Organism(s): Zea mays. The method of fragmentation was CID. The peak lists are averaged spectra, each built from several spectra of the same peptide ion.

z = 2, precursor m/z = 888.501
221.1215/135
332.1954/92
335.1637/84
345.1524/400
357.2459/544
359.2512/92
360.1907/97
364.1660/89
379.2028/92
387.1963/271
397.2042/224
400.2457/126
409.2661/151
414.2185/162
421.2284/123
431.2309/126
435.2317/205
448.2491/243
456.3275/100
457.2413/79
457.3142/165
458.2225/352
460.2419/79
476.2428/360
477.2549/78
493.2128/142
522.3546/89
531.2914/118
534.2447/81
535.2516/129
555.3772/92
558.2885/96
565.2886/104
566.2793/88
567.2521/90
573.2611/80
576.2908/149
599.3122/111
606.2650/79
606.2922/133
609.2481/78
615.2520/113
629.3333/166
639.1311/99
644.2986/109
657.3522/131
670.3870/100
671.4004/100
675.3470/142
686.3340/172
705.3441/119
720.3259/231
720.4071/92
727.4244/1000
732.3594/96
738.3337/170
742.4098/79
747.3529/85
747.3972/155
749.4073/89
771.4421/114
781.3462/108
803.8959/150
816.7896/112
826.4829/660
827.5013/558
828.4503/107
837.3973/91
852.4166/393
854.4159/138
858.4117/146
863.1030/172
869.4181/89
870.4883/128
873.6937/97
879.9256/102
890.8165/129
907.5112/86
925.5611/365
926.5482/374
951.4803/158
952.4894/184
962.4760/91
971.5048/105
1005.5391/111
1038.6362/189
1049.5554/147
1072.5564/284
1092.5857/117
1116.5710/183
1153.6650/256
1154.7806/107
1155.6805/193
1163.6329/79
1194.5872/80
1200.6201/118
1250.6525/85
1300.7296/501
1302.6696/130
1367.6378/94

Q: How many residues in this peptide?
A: It contains 17 residues.

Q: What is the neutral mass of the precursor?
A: 1774.987 Da, which is the difference m/z − 1.00728 multiplied by 2.

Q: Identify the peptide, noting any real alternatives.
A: FGASIFDLVVGDVVPLK
Reliability: very strong

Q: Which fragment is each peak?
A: b4-H2O (345.1524) | y3 (357.2459) | a5 (448.2491) | b5 (476.2428) | y5 (555.3772) | b7-H2O (720.3259) | y7 (727.4244) | b7 (738.3337) | y14-NH3^2 (742.4098) | y8 (826.4829) | y9 (925.5611) | y10 (1038.6362) | b10 (1049.5554) | y11 (1153.6650) | y12 (1300.7296) | b13-H2O (1302.6696)

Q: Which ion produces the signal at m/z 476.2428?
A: m/z 476.2428: b5, the first 5 residues (FGASI), charge 1+.

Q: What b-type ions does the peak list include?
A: b5, b7 and b10.

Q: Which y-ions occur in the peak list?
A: y3, y5, y7, y8, y9, y10, y11 and y12.